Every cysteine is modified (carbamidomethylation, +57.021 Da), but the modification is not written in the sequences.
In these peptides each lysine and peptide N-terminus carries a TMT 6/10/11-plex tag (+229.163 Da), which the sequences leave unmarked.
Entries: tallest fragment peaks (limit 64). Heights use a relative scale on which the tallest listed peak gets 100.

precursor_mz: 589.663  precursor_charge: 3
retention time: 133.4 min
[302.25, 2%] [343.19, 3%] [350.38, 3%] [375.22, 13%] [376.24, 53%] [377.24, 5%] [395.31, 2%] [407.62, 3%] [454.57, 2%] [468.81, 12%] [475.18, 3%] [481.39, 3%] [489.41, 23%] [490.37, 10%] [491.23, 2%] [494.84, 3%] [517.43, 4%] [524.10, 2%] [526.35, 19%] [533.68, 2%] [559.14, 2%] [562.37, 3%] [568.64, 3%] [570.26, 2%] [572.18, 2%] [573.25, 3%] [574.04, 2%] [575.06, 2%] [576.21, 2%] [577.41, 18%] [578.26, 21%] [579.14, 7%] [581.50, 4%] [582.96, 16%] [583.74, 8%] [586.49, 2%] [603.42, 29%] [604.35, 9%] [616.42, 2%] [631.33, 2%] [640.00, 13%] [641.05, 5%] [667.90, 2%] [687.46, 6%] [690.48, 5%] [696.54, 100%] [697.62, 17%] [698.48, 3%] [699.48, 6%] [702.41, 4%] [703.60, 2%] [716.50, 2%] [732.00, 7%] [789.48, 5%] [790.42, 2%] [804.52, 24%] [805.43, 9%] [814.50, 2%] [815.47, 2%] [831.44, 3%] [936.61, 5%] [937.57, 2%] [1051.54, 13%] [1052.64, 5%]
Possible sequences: {"ISM(+15.99)PDFDLNLK": "secure"}
Theoretical neutral mass: 1765.9690 Da
Source protein: Neuroblast differentiation-associated protein AHNAK (AHNAK, Q09666)
Position in protein: 3671-3681
Order taken from the database: I1-M3, P4-D5
Annotation: y_3²⁺ = 302.25 | y_1 = 376.24 | y_1 isotope = 377.24 | b_5²⁺ = 395.31 | b_6²⁺ = 468.81 | y_2 = 489.41 | y_2 isotope = 490.37 | b_7²⁺ = 526.35 | b_3 = 577.41 | b_8²⁺ = 582.96 | y_3 = 603.42 | y_3 isotope = 604.35 | b_9²⁺ = 640.00 | b_10²⁺ = 696.54 | y_4-NH3 = 699.48 | y_4 = 716.50 | b_5 = 789.48 | b_5 isotope = 790.42 | b_6 = 936.61 | b_6 isotope = 937.57 | b_7 = 1051.54 | b_7 isotope = 1052.64

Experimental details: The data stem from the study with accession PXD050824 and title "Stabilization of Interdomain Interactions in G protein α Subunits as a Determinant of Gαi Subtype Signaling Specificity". Organism of origin: Homo sapiens. The peptides come from proteins digested with trypsin. The measurements used Orbitrap Fusion as the mass spectrometer and CID for fragmentation. Low-resolution MS/MS; allow 0.5 m/z on fragment masses.